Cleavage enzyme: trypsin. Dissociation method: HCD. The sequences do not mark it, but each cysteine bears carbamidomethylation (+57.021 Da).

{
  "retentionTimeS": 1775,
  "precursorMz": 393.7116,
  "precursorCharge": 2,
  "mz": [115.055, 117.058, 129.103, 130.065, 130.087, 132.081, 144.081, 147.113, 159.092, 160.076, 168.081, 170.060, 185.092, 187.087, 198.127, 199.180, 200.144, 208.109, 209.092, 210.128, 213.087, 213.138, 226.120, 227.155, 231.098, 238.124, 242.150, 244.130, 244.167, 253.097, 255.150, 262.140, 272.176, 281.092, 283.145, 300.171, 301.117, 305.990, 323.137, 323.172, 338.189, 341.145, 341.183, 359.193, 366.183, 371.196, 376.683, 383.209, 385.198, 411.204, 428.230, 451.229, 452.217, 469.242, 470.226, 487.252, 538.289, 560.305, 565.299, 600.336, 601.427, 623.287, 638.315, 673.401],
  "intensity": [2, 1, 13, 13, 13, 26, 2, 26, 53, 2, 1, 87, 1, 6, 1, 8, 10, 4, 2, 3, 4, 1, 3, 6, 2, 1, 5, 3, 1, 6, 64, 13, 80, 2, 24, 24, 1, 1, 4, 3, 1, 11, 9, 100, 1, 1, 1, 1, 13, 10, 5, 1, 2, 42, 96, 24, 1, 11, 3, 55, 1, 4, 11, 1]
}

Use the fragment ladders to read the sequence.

The precursor's neutral mass is 785.409 Da, given m/z 393.7116 and charge 2+.

y series, reading in from the C-terminus, initial value water plus a proton (19.018):
y1 147.113: +128.095 = K
y2 262.140: +115.027 = D
y3 359.193: +97.053 = P
y4 487.252: +128.059 = Q
y5 600.336: +113.084 = L/I
Subtracting the last y ion from MH+: 186.08 = W

Here is the b series, read from the N-terminus and starting from a proton (1.007):
b2 300.171: +299.164 = a mass that would fit L/I + W
b3 428.230: +128.059 = Q
From: last b ion; to: whole peptide (MH+ - H2O); difference: 340.18 = a gap (residues unknown)

This spectrum was matched to WLQPDK, which has a computed mass of 785.407 Da. The ladders do not distinguish L from I.

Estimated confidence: confident, 99%
Interpreted peaks: 359.19 y3; 470.23 y4-NH3; 272.18 a2; 600.34 y5; 159.09 imm W; 469.24 y4-H2O; 147.11 y1; 300.17 b2; 487.25 y4; 129.10 y1-H2O; 130.09 y1-NH3; 385.20 prec-NH3^2+; 262.14 y2; 341.15 int QPD; 411.20 b3-NH3; 341.18 y3-H2O; 428.23 b3; 242.15 int LQ; 213.09 int PD; 623.29 b5-NH3; 226.12 int QP; 244.13 y4^2+; 185.09 int PD-CO